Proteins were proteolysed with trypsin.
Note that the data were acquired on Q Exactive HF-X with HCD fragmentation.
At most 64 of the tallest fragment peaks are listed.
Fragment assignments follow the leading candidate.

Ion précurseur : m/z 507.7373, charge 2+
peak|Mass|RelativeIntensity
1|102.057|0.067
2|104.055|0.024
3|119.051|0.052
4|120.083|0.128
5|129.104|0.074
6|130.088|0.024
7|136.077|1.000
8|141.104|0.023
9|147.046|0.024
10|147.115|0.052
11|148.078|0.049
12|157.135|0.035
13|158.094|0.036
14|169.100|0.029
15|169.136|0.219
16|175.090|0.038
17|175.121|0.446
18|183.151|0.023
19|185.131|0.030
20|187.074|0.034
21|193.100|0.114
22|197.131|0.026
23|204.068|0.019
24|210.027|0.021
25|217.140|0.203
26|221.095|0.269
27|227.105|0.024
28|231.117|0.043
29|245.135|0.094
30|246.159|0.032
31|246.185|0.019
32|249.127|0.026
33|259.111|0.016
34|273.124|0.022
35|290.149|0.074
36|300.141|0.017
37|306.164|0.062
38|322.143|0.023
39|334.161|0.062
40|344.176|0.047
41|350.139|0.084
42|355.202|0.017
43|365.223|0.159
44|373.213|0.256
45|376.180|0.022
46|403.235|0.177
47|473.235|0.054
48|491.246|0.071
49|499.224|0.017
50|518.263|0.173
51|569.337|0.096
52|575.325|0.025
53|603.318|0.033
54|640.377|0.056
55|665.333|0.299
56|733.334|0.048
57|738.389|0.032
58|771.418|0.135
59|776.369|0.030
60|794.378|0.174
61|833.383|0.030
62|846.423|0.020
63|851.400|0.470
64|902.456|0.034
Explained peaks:
* 175.121 = y_1
* 290.149 = y_2
* 403.235 = y_3
* 518.263 = y_4
* 665.333 = y_5
* 794.378 = y_6
* 851.400 = y_7
* 221.095 = b_2
* 350.139 = b_3
* 158.094 = y_1-NH3
* 273.124 = y_2-NH3
* 776.369 = y_6-H2O
* 833.383 = y_7-H2O
* 193.100 = a_2
* 322.143 = a_3
* 499.224 = prec-NH3(2+)
* 187.074 = internal GE
* 102.057 = E immonium
* 120.083 = F immonium
* 136.077 = Y immonium
Sequences that fit:
- YGEFDIDR: 0.99
Calculated mass: 1013.4454 Da
Error: +14.4 ppm
Backbone bonds with an ion: 7 of 7
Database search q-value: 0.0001
Measured neutral mass: 1013.460 Da
Likely also present: LMMAPVPEK (2+), giving y_1 147.115, b_2 245.135, y_3 373.213, b_3 376.180, y_5 569.337, y_6 640.377, y_7 771.418, y_8 902.456